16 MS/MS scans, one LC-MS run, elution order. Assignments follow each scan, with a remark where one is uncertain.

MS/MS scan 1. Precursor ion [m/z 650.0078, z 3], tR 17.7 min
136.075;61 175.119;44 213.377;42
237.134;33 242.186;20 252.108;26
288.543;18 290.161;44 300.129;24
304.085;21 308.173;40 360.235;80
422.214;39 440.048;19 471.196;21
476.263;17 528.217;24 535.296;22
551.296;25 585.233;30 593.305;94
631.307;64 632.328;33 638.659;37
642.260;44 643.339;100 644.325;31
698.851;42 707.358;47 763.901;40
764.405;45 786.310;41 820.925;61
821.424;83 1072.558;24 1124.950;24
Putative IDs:
1) GLHNLQPAEGSVNRDGKR (prob. 0.90)
Mass error: -1.0 ppm
Order not fixed by the main ion series: G1-H3, P7-D15, G16-K17
Peak annotations:
175.12 → y1 +R
360.24 → y3 +GK
643.34 → y12^2
707.36 → y13^2 +Q
763.90 → y14^2 +L
820.93 → y15^2 +N
308.17 → b3 +GLH
422.21 → b4 +N
535.30 → b5 +L
698.85 → y13-17^2
290.16 → b3-18
593.31 → b12-18^2
644.33 → prec-17^3
252.11 → internal HN
764.41 → y14^2 13C
821.42 → y15^2 13C

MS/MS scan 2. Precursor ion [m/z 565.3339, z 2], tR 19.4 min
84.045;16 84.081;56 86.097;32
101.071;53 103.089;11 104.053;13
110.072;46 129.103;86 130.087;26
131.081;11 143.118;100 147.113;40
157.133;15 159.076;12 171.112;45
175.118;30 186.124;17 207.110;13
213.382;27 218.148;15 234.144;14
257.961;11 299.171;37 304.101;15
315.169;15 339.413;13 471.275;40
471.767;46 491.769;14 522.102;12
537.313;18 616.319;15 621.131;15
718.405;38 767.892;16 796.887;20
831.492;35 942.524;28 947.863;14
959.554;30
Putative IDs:
1) AVQINSEIKK (prob. 0.80)
Peak annotations:
147.11 → y1 +K
718.41 → y6
831.49 → y7 +I
959.55 → y8 +Q
171.11 → b2 +AV
299.17 → b3 +Q
129.10 → y1-18
130.09 → y1-17
942.52 → y8-17
471.28 → y8-18^2
471.77 → y8-17^2
143.12 → a2
315.17 → internal INS
84.05 → imm(E-18)
84.08 → imm(K-17)
86.10 → imm(L/I)
101.07 → imm(Q)

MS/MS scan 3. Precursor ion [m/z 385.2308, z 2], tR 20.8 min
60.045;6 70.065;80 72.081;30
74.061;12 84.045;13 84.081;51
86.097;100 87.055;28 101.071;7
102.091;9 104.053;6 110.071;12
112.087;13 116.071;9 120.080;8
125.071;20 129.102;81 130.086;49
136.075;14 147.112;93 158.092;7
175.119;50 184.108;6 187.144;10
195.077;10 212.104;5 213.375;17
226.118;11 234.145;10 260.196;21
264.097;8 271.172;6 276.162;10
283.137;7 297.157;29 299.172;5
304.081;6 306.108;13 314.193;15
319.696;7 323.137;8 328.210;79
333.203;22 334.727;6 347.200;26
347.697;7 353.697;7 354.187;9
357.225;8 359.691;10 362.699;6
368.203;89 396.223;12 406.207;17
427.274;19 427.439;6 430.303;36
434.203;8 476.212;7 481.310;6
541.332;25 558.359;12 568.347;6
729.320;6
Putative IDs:
1) NPQGLIK (prob. 0.90)
Mass error: -3.0 ppm
Order not fixed by the main ion series: G4-L5
Peak annotations:
147.11 → y1 +K
260.20 → y2 +I
430.30 → y4 +GL
558.36 → y5 +Q
328.21 → y6^2 +P
212.10 → b2 +NP
129.10 → y1-18
130.09 → y1-17
541.33 → y5-17
271.17 → y5-17^2
319.70 → y6-17^2
195.08 → b2-17
323.14 → b3-17
87.06 → a1
184.11 → a2
226.12 → internal PQ
283.14 → internal PQG
299.17 → internal QGL
396.22 → internal PQGL
70.07 → imm(P)
84.05 → imm(Q-17)
84.08 → imm(K-17)
86.10 → imm(L/I)
101.07 → imm(Q)

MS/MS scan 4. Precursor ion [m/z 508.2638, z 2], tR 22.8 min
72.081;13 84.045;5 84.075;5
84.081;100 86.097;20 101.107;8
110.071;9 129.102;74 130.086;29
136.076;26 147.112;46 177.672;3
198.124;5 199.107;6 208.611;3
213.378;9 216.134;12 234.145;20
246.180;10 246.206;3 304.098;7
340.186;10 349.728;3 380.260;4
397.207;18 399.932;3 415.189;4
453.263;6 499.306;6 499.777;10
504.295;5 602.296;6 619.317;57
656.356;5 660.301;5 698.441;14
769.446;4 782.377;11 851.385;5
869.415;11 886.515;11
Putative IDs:
1) RLAYDYSK (prob. 0.75)
Peak annotations:
147.11 → y1 +K
234.15 → y2 +S
397.21 → y3 +Y
504.30 → b4
619.32 → b5 +D
782.38 → b6 +Y
869.42 → b7 +S
129.10 → y1-18
130.09 → y1-17
216.13 → y2-18
602.30 → b5-17
84.08 → imm(K-17)
86.10 → imm(L/I)
101.11 → imm(K)
136.08 → imm(Y)

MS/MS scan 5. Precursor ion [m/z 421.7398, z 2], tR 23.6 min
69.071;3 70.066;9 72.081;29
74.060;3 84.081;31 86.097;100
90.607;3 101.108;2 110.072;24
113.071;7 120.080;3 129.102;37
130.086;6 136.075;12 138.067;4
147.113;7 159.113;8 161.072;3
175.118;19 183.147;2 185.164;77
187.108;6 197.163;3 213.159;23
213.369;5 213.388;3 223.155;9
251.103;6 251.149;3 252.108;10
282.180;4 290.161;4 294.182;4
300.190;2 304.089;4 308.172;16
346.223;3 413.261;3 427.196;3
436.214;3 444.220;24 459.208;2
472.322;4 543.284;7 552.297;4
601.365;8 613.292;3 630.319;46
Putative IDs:
1) IVSVGPDR (prob. 0.65)
Peak annotations:
175.12 → y1 +R
444.22 → y4 +GPD
543.28 → y5 +V
630.32 → y6 +S
213.16 → b2 +IV
300.19 → b3 +S
427.20 → y4-17
613.29 → y6-17
282.18 → b3-18
185.16 → a2
159.11 → internal VS-28
187.11 → internal VS
70.07 → imm(P)
72.08 → imm(V)
86.10 → imm(L/I)

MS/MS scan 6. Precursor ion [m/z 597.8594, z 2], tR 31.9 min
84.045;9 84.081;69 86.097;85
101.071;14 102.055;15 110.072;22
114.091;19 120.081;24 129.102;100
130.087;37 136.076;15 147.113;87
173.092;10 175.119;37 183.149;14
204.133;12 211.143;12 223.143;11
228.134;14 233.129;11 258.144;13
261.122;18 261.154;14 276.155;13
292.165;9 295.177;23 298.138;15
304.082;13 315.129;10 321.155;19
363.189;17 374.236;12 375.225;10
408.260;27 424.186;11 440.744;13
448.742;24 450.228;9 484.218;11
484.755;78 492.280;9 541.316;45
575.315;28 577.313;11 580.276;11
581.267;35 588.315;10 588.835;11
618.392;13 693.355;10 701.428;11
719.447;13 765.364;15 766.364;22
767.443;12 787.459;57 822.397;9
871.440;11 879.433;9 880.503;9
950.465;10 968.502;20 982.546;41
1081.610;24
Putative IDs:
1) LIHIIELSEK (prob. 0.70)
Peak annotations:
147.11 → y1 +K
276.16 → y2 +E
363.19 → y3 +S
1081.61 → y9
541.32 → y9^2
719.45 → b6
129.10 → y1-18
130.09 → y1-17
258.14 → y2-18
701.43 → b6-18
84.05 → imm(E-18)
84.08 → imm(K-17)
86.10 → imm(L/I)
102.06 → imm(E)
110.07 → imm(H)

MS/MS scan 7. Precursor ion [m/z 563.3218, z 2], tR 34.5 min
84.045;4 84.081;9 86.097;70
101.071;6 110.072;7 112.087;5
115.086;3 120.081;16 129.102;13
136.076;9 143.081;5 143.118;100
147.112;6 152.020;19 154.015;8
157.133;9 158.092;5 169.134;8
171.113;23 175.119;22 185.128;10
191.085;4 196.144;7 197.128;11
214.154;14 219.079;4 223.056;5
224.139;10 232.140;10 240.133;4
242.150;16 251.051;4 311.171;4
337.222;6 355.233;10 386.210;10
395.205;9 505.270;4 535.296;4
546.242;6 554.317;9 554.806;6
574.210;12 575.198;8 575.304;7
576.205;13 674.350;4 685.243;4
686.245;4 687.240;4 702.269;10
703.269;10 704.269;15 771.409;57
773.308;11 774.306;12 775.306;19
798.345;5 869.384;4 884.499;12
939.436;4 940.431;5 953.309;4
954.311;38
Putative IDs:
1) QLLPVNAQSR (prob. 0.60)
Peak annotations:
175.12 → y1 +R
674.35 → y6
771.41 → y7 +P
386.21 → y7^2
884.50 → y8 +L
242.15 → b2 +QL
355.23 → b3 +L
158.09 → y1-17
224.14 → b2-18
337.22 → b3-18
101.07 → a1
214.15 → a2
554.32 → prec-18^2
554.81 → prec-17^2
311.17 → internal PVN
84.05 → imm(Q-17)
86.10 → imm(L/I)
112.09 → imm(R-17)

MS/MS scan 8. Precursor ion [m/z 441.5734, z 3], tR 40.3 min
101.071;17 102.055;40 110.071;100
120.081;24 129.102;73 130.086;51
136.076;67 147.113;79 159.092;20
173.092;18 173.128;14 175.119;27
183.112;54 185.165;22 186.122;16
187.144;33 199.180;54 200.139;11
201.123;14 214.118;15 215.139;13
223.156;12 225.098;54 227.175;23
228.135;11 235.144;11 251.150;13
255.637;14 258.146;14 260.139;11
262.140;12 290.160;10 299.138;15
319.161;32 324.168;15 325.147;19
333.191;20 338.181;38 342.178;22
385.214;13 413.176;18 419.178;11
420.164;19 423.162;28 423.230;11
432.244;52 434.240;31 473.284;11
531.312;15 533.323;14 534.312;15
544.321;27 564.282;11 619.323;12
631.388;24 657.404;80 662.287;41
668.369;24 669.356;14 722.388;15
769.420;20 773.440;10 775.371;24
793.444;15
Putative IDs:
1) QGNHLELVLGDK (prob. 0.98)
Mass error: -0.5 ppm
Order not fixed by the main ion series: Q1-L5, E6-L7
Peak annotations:
147.11 → y1 +K
262.14 → y2 +D
319.16 → y3 +G
432.24 → y4 +L
531.31 → y5 +V
773.44 → y7 +EL
129.10 → y1-18
130.09 → y1-17
419.18 → b4-18
420.16 → b4-17
662.29 → b6-17
775.37 → b7-17
101.07 → a1
102.06 → imm(E)
110.07 → imm(H)

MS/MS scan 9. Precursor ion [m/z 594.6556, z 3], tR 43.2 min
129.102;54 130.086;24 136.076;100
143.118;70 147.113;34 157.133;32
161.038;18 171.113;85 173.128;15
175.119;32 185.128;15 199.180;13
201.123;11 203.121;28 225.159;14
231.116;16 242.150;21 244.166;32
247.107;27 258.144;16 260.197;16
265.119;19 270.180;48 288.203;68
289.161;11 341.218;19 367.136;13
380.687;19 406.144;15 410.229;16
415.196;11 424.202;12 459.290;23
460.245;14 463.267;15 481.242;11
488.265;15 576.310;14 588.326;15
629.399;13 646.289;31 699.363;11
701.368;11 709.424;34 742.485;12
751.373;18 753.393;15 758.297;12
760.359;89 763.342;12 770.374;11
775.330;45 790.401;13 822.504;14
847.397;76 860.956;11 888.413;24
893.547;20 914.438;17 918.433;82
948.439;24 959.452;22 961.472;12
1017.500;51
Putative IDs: unknown

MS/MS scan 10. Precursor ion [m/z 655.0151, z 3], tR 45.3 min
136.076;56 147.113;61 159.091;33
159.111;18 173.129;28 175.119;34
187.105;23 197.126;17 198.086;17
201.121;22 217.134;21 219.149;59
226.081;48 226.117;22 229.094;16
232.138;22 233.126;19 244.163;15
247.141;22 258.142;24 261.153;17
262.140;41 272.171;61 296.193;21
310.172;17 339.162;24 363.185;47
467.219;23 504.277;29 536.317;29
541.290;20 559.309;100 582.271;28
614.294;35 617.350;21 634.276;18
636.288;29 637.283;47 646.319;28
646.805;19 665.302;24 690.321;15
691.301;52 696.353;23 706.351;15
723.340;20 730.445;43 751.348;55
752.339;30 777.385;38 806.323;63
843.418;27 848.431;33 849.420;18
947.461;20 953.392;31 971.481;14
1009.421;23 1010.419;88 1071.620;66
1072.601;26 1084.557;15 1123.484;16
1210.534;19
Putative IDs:
1) VFQNNTSTPMILINKDK (prob. 0.90)
Mass error: -0.5 ppm
Protein: histidine kinase (SAMN05192540_0813, A0A1H4K8L7)
Order not fixed by the main ion series: V1-F2, Q3-T8, P9-I11, N14-K15
Peak annotations:
147.11 → y1 +K
262.14 → y2 +D
504.28 → y4 +NK
617.35 → y5 +I
730.45 → y6 +L
1071.62 → y9 +PMI
536.32 → y9^2
247.14 → b2 +VF
187.11 → y3-17^2
219.15 → a2

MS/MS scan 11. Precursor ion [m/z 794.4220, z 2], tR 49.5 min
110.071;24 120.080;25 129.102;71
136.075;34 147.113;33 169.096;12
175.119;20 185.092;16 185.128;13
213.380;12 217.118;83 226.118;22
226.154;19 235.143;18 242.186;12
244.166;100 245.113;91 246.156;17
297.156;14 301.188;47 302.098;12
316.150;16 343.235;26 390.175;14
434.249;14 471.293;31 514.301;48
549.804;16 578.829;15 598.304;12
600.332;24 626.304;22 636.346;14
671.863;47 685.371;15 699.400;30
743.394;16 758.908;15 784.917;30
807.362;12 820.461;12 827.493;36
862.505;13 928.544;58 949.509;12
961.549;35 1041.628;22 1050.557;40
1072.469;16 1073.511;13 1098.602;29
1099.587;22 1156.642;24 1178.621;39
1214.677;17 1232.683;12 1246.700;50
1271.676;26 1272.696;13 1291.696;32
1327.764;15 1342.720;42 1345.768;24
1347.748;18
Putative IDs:
1) APQLQTENAYLALR (prob. 0.90)
Mass error: -7.7 ppm
Order not fixed by the main ion series: N8-L13
Peak annotations:
175.12 → y1 +R
820.46 → y7
949.51 → y8 +E
1050.56 → y9 +T
1178.62 → y10 +Q
1291.70 → y11 +L
758.91 → y13^2 +PQ
169.10 → b2 +AP
297.16 → b3 +Q
136.08 → imm(Y)

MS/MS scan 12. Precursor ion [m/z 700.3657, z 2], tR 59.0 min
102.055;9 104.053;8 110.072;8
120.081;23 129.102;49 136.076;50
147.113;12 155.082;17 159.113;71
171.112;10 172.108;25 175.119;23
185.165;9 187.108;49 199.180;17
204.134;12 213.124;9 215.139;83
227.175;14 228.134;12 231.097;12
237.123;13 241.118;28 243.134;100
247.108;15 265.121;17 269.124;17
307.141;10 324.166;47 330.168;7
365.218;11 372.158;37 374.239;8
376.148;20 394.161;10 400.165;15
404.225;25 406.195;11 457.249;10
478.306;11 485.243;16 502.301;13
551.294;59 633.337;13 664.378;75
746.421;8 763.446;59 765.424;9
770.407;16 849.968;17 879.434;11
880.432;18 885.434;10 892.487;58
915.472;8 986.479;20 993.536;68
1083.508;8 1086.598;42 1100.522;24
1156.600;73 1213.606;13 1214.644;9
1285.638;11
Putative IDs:
1) SVLNTDYELFAK (prob. 0.90)
Mass error: +9.8 ppm
Order not fixed by the main ion series: S1-V2, Y7-E8, F10-A11
Peak annotations:
147.11 → y1 +K
365.22 → y3 +FA
478.31 → y4 +L
770.41 → y6 +YE
885.43 → y7 +D
986.48 → y8 +T
1100.52 → y9 +N
1213.61 → y10 +L
187.11 → b2 +SV
129.10 → y1-18
1083.51 → y9-17
159.11 → a2
102.06 → imm(E)
120.08 → imm(F)
136.08 → imm(Y)
Likely also present: IEYTEVLFTQR [z=2] - y1 175.12, b2 243.13, y3 404.23, b3 406.20, y4 551.29, y5 664.38, y6 763.45, y7 892.49, y8 993.54, y9 1156.60, y10 1285.64

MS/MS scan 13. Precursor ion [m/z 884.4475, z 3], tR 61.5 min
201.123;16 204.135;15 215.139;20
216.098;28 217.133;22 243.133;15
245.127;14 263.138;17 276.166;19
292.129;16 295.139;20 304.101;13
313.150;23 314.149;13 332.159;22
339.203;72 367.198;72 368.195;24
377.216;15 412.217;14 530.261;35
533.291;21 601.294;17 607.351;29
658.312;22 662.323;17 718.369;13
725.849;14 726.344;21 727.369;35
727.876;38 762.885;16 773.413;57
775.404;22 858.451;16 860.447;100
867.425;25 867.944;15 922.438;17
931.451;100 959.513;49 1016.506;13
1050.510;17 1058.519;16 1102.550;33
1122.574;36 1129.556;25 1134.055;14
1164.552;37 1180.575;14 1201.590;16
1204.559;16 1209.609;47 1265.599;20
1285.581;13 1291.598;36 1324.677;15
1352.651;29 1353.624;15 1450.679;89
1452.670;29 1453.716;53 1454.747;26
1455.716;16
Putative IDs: unidentified

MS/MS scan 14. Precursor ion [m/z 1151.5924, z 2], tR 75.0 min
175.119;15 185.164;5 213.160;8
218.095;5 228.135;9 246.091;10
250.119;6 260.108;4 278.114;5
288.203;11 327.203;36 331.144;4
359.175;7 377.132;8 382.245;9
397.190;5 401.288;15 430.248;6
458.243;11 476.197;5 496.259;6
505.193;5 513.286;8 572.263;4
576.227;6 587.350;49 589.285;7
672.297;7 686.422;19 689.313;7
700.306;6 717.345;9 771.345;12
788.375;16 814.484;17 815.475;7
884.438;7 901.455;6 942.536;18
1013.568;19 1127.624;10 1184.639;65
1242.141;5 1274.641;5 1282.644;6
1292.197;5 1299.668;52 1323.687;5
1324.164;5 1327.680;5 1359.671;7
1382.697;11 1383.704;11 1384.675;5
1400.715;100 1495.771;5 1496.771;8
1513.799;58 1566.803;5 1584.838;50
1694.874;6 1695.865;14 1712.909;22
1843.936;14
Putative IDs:
1) VLNMM(+15.99)QALTDGNAQLVGEILR (prob. 0.75)
Peak annotations:
175.12 → y1 +R
288.20 → y2 +L
401.29 → y3 +I
587.35 → y5 +GE
686.42 → y6 +V
213.16 → b2 +VL
327.20 → b3 +N
458.24 → b4 +M
185.16 → a2
430.25 → a4

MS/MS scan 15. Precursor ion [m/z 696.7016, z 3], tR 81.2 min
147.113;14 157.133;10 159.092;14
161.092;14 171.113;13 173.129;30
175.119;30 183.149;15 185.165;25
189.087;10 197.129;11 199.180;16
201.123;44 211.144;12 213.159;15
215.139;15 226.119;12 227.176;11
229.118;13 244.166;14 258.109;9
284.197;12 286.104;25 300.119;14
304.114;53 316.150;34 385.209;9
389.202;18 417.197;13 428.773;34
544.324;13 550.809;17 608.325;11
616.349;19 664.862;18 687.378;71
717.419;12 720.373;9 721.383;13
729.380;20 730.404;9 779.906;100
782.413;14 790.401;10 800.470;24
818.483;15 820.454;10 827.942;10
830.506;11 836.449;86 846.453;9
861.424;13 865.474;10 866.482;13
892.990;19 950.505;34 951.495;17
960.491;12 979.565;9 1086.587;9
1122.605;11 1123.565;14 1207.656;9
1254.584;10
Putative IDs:
1) TSDILTELDEDVREAILR (prob. 0.99)
Mass error: +4.0 ppm
Order not fixed by the main ion series: T1-S2, E10-D11, V12-L17
Peak annotations:
175.12 → y1 +R
428.77 → y7^2
550.81 → y9^2 +ED
608.33 → y10^2 +D
664.86 → y11^2 +L
729.38 → y12^2 +E
779.91 → y13^2 +T
836.45 → y14^2 +L
892.99 → y15^2 +I
950.51 → y16^2 +D
189.09 → b2 +TS
304.11 → b3 +D
417.20 → b4 +I
720.37 → y12-18^2
827.94 → y14-17^2
286.10 → b3-18
161.09 → a2
389.20 → a4
197.13 → internal LT-18
199.18 → internal IL-28
201.12 → internal DI-28
215.14 → internal LT
227.18 → internal IL
229.12 → internal DI
316.15 → internal SDI

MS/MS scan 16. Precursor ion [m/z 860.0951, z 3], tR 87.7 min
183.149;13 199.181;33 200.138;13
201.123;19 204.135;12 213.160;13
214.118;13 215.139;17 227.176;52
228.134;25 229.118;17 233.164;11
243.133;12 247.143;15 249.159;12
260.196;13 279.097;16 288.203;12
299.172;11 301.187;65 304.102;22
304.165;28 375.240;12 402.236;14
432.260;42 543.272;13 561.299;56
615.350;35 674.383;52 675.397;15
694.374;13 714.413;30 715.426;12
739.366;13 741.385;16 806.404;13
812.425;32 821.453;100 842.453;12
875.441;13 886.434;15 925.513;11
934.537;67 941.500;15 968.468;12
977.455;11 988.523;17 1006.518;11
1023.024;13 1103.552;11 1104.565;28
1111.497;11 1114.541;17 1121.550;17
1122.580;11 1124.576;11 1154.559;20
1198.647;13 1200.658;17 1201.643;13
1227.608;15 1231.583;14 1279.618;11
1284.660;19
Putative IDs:
1) VFGVFANASIDYDNMLFLEGSLR (prob. 0.99)
Mass error: +2.4 ppm
Order not fixed by the main ion series: V1-F2, V4-I10, Y12-M15, L22-R23
Peak annotations:
288.20 → y2 +LR
375.24 → y3 +S
432.26 → y4 +G
561.30 → y5 +E
674.38 → y6 +L
821.45 → y7 +F
934.54 → y8 +L
247.14 → b2 +VF
304.17 → b3 +G
1006.52 → b10
1121.55 → b11 +D
1231.58 → y22-17^2
875.44 → b9-18
988.52 → b10-18
1103.55 → b11-18

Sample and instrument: The biological source of the sample is Maribacter sp. MAR_2009_72. Conditions of this sample: strain: MAR_2009_72 (DSM 29384); material: cells; medium: HaHa_100V with 0.3 g/L casamino acids; treatment: galactose; dose: 2 g/L; time: harvest at OD600 0.25. Digestion: trypsin. Data were collected with HCD fragmentation on Q Exactive HF.